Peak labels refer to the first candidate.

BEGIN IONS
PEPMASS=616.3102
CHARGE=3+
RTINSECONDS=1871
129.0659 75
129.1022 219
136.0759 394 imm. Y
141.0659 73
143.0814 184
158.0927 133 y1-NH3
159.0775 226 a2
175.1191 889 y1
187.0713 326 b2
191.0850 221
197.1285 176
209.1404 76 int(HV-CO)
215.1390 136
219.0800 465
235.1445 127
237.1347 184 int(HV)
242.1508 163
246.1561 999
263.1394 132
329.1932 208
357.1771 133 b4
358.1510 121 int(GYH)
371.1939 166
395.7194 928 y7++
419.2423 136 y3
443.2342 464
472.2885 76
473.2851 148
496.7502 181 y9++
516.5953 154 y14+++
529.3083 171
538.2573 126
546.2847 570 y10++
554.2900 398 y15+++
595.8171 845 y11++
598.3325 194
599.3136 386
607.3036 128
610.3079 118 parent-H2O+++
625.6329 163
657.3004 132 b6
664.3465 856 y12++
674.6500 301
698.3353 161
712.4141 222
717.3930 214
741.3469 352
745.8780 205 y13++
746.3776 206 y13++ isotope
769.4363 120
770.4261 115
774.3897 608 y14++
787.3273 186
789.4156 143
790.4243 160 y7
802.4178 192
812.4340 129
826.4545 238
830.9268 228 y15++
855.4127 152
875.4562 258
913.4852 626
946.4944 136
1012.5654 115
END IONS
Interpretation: GELGYHVVSDGGTRPFR (0.99)
Mods: none
Monoisotopic mass: 1845.9122 Da
Precursor error: -1.9 ppm
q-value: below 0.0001
Protein: NADH-quinone oxidoreductase subunit D (nuoD, Q0RRW5)
Precursor neutral mass: 1845.909 Da
Order not fixed by the main ion series: G1-E2, S9-D10, G11-R14, P15-F16
Probable co-eluting peptide: SMVSGGPAAGAGLR [z=2] - b2 219.0800, y5 473.2851, y8 712.4141, y9 769.4363, y10 826.4545, y11 913.4852

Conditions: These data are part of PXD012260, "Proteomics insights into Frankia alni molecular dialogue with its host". Material from Frankia alni ACN14a was analysed. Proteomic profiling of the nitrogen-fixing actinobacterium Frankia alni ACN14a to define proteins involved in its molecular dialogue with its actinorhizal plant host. Sample conditions: strain: ACN14a. The digestion used trypsin. For these measurements the instrument was Q Exactive.